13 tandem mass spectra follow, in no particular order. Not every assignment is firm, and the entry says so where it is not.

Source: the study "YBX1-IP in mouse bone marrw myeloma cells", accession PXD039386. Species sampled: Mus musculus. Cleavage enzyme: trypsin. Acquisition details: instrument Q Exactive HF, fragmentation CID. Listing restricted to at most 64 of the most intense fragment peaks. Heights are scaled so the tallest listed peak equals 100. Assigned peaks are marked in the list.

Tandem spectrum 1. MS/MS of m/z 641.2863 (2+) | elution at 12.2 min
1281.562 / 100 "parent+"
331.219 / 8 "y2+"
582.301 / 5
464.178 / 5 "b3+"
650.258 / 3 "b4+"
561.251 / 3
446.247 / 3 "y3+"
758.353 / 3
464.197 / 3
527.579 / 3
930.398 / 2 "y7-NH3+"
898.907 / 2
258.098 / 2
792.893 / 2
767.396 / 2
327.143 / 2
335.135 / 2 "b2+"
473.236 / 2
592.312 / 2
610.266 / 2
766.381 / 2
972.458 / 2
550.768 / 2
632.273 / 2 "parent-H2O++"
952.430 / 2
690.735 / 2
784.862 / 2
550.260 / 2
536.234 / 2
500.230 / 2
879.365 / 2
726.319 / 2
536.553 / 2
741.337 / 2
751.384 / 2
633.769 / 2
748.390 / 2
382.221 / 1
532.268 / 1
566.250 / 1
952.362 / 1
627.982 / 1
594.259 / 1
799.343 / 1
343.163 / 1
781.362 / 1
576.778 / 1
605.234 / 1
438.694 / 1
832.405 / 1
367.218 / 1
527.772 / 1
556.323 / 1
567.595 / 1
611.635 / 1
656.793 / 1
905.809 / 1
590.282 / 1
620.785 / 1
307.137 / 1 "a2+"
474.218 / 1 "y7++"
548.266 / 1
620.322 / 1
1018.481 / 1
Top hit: [+57.0215]-YNEWADDRR
Estimated confidence: possible

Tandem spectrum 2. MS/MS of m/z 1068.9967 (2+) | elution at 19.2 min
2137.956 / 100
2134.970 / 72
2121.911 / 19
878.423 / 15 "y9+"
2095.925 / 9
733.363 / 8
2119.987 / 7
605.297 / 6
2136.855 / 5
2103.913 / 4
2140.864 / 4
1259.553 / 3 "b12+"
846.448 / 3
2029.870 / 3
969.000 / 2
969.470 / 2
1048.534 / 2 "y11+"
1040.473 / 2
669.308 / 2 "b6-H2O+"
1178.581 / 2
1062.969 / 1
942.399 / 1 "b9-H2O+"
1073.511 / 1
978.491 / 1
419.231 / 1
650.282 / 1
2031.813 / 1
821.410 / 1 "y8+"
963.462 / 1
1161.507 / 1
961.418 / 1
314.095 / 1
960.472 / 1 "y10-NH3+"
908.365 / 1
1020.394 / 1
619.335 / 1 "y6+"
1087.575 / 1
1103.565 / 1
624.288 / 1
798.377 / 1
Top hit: LLEDSESGEEAVGSN[+0.9840]GSSLQK
Estimated confidence: possible

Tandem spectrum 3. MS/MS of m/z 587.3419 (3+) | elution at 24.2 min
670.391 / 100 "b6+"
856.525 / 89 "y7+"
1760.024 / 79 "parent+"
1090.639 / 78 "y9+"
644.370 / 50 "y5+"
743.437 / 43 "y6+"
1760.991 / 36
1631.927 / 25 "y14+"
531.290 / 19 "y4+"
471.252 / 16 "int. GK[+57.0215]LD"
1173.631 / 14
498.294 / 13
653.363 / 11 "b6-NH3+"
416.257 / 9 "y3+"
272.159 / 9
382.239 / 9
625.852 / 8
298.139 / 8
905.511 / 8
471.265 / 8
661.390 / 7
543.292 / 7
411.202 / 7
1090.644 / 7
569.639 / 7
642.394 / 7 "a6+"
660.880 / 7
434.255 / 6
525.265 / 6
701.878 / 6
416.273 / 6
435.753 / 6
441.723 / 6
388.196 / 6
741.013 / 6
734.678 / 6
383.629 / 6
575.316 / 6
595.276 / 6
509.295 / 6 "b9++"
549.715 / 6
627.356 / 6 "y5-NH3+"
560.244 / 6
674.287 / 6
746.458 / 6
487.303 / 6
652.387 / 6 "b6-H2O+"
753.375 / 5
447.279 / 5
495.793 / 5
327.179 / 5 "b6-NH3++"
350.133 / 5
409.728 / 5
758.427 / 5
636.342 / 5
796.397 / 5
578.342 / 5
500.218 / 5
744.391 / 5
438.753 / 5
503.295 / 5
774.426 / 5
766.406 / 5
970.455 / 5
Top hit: KAGK[+57.0215]LDPHLVLDQLR
Estimated confidence: unlikely
Lower-ranked matches: [+57.0215]-KAGKLDPHLVLDQLR, unlikely; KAGKLD[+57.0215]PHLVLDQLR, unlikely; K[+57.0215]AGKLDPHLVLDQLR, unlikely

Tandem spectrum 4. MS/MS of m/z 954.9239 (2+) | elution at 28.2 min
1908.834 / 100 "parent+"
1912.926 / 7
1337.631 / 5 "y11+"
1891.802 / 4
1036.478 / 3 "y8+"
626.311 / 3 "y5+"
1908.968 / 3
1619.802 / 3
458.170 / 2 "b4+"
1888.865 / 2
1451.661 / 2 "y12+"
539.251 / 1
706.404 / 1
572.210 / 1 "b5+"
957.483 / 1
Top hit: C[+57.0215]VN[-17.0265]TNPGFHC[+57.0215]LPC[+57.0215]PPR
Estimated confidence: unlikely

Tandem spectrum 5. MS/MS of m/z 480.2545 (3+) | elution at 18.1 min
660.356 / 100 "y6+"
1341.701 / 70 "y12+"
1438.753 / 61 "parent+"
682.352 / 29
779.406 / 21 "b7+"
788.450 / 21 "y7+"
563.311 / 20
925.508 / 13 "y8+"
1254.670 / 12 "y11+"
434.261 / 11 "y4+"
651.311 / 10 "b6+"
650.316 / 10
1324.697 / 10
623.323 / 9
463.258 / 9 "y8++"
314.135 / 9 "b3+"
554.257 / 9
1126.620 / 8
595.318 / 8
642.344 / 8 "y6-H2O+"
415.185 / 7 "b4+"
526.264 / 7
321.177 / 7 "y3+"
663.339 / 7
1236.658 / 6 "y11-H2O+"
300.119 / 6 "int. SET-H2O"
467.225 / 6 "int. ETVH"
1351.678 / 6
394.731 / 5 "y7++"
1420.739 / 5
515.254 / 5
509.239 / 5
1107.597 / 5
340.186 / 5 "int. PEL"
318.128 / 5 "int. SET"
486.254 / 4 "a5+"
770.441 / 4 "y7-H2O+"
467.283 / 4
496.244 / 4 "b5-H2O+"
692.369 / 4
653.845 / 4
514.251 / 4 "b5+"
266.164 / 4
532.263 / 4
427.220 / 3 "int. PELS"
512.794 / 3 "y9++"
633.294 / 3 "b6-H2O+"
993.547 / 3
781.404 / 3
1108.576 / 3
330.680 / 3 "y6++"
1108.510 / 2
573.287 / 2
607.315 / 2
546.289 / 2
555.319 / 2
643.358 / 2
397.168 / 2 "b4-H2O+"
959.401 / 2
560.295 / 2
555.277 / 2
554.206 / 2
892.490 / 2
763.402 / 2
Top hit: PSETVHKPELSSK
Estimated confidence: confident
Calculated mass: 1437.7464 Da
Error: -3.3 ppm
Protein's organism: Mus musculus
Order not shown by the fragments: P8-E9, S11-K13

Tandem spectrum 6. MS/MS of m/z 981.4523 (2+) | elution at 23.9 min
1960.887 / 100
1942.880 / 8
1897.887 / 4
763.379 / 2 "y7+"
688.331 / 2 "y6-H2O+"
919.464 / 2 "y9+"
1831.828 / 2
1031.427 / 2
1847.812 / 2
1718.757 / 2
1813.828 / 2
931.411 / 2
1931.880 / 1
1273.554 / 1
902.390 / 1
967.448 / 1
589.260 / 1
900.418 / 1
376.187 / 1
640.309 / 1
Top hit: [+57.0215]-GPC[+57.0215]VSENELGVGGTSQWK
Estimated confidence: unlikely

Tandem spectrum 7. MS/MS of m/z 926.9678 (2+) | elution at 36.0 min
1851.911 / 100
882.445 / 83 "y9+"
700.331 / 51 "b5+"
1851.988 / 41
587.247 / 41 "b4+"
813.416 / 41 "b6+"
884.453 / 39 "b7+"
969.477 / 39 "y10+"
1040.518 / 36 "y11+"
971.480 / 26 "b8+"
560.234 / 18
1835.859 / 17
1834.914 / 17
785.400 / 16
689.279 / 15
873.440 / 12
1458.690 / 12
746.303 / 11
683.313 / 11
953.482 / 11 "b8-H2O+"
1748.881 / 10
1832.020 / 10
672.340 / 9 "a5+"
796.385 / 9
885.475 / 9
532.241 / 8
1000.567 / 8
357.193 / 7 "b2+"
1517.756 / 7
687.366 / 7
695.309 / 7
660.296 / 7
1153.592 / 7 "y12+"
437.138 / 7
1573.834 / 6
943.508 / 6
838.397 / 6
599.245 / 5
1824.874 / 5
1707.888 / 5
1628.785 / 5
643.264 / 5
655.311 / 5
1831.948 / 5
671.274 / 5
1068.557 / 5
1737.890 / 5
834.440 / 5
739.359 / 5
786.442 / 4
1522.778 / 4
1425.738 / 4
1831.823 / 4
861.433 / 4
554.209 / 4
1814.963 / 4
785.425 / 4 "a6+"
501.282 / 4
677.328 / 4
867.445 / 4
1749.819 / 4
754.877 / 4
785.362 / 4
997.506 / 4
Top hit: [+57.0215]-WLDDLLASPPPNSGSAR
Estimated confidence: possible

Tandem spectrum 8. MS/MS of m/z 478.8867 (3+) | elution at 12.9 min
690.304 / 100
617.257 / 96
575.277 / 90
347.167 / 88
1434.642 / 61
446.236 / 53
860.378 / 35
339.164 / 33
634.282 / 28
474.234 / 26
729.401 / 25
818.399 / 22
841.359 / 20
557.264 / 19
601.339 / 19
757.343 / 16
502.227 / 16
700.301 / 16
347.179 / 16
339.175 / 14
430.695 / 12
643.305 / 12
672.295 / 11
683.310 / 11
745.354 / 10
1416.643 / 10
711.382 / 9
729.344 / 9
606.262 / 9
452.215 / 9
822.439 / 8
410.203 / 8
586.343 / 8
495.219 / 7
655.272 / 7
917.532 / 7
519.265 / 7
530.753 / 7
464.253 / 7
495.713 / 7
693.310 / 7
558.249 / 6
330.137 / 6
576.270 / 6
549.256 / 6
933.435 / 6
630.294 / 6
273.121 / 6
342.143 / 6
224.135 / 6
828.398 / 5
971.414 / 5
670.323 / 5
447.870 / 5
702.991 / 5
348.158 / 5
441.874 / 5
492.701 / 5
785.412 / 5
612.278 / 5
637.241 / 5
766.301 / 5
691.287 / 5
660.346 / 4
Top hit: not identified

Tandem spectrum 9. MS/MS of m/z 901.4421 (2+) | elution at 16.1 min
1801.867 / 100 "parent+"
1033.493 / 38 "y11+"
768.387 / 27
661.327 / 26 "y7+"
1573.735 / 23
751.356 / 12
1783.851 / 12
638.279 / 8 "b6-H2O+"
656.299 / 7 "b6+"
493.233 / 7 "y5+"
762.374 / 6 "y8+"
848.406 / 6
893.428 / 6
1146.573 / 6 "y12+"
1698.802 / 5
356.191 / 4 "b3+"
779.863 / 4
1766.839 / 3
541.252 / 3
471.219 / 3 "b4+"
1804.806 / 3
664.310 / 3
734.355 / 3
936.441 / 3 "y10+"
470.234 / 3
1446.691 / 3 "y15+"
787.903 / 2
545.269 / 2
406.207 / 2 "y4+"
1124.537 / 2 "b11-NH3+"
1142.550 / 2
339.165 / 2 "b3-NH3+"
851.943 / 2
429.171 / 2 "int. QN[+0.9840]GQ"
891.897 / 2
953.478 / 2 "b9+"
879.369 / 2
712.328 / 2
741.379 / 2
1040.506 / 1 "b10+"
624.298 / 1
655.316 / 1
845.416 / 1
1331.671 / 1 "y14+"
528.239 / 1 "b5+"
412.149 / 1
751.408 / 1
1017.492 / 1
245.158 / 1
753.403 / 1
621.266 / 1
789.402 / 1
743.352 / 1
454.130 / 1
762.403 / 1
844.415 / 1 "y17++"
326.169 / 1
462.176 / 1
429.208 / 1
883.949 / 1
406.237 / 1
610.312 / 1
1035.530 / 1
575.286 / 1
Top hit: NLQN[+0.9840]GQLPSSTPASSGSR
Estimated confidence: confident
Calculated mass: 1800.8602 Da
Error: +5.2 ppm
Protein's organism: Mus musculus
Order not shown by the fragments: L2-Q3, P12-A13, S15-R18

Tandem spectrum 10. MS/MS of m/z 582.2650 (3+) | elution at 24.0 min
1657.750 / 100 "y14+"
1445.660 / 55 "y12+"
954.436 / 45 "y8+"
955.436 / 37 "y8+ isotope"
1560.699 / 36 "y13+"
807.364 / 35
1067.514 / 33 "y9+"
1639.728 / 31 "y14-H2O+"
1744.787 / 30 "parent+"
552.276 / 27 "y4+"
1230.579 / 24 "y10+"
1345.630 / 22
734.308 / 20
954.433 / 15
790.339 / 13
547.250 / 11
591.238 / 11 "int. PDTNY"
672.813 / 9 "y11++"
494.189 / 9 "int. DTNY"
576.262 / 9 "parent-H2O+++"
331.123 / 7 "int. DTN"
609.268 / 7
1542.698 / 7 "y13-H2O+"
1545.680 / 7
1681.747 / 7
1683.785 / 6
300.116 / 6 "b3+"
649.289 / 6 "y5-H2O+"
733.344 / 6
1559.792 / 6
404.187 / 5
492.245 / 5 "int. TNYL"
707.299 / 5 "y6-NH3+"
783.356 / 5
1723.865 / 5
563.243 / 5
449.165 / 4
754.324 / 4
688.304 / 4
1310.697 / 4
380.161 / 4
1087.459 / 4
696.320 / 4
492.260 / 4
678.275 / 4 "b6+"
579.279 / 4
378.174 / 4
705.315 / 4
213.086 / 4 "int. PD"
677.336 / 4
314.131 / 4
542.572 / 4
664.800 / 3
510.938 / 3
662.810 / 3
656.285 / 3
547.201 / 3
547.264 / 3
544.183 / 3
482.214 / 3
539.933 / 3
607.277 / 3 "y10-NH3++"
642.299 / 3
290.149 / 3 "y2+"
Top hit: SPDTNYLVMGDYVDR
Estimated confidence: likely

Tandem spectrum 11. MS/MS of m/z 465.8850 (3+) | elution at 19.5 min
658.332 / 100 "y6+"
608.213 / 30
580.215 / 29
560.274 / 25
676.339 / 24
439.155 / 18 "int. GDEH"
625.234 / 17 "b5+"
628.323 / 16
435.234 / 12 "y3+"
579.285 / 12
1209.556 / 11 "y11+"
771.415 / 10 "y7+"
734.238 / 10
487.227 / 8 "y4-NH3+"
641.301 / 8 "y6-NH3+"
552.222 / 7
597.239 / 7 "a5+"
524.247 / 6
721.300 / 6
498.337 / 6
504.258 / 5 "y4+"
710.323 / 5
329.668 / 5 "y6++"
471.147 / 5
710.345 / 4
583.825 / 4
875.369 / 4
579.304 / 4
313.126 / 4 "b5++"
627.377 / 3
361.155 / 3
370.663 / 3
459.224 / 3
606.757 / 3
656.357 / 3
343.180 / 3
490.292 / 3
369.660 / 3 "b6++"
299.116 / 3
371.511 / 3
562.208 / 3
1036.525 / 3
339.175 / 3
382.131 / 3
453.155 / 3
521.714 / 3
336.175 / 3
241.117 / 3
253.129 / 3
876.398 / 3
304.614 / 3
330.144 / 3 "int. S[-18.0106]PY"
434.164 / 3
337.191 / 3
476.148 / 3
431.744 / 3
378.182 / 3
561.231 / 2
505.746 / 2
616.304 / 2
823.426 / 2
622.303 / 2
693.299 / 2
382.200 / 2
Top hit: WGDEHIPGS[-18.0106]PYR
Estimated confidence: possible

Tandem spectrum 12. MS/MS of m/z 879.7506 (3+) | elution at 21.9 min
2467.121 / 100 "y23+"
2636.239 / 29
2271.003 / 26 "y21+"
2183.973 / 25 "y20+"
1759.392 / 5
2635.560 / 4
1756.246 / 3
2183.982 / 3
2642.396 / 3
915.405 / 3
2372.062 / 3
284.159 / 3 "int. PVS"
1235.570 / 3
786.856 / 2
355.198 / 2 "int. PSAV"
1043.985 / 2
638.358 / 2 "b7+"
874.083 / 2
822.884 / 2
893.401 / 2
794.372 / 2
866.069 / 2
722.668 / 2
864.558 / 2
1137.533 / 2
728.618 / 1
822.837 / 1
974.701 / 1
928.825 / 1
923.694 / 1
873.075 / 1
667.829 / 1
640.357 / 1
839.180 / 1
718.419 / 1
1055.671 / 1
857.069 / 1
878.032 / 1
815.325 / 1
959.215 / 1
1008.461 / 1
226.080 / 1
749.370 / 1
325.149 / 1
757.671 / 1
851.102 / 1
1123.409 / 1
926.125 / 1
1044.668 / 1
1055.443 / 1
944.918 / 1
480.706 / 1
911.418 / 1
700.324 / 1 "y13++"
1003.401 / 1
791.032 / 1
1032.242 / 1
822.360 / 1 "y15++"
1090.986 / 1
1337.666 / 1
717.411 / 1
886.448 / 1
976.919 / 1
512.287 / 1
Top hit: AVPVSPSAVE[+57.0215]EDEDEDGHTVVATAR
Estimated confidence: unlikely

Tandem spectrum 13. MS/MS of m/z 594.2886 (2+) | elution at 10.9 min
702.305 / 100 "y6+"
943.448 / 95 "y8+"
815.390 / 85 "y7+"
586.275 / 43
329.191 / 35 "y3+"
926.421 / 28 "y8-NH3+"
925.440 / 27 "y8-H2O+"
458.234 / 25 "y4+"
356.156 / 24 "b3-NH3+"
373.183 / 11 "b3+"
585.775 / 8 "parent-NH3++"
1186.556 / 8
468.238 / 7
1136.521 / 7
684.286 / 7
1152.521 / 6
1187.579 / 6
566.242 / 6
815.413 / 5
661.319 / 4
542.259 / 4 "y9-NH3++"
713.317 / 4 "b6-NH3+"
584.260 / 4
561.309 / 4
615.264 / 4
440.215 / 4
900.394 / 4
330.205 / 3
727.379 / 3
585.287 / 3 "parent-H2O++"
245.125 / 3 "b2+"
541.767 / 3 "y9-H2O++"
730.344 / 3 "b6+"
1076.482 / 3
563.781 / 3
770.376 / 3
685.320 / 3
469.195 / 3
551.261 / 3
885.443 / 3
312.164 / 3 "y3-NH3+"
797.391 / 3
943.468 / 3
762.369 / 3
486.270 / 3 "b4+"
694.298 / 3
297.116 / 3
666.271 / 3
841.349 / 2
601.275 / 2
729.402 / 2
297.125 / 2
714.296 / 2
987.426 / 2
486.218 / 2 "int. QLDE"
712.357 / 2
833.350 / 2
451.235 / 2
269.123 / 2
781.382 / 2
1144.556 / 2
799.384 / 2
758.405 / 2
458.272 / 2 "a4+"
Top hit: SR[+0.9840]QLDEEPGR
Estimated confidence: probable
Calculated mass: 1186.5578 Da
Error: +4.1 ppm
Protein's organism: Mus musculus
Order not shown by the fragments: S1-R2, D5-E6, P8-R10